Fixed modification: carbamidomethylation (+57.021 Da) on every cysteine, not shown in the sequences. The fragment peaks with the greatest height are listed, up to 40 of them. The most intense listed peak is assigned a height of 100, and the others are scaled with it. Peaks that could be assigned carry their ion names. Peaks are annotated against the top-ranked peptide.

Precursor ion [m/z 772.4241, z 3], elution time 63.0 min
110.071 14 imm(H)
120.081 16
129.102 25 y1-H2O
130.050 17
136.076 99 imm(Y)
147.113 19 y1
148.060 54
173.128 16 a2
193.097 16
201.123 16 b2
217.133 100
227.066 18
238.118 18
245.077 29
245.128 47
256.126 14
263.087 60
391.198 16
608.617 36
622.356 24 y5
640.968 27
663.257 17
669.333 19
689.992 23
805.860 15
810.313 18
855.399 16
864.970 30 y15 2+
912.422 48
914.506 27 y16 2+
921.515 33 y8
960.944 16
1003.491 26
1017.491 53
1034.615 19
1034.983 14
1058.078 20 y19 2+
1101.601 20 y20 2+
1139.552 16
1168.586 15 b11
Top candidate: LSSSIVHEIDSILGNKPYSKK
Certainty: 90%
Other possibilities: none close
PTMs: none | Elemental formula: C103H171N27O33 | Theoretical neutral mass: 2314.2533 Da | Intensity explained: 32% | Backbone bonds with an ion: 8 of 20 | Neutral mass: 2314.250 Da

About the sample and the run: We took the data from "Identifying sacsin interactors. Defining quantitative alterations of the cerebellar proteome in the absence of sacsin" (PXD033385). Species listed for the study: Homo sapiens and Mus musculus. Recorded for this sample: strain: C57BL/6; material: cerebellum; genotype: Sacs knockout; extract: whole tissue lysate (8 M urea); method: Orbitrap Exploris 480. The proteins underwent trypsin digestion. Peptide fragmentation: HCD.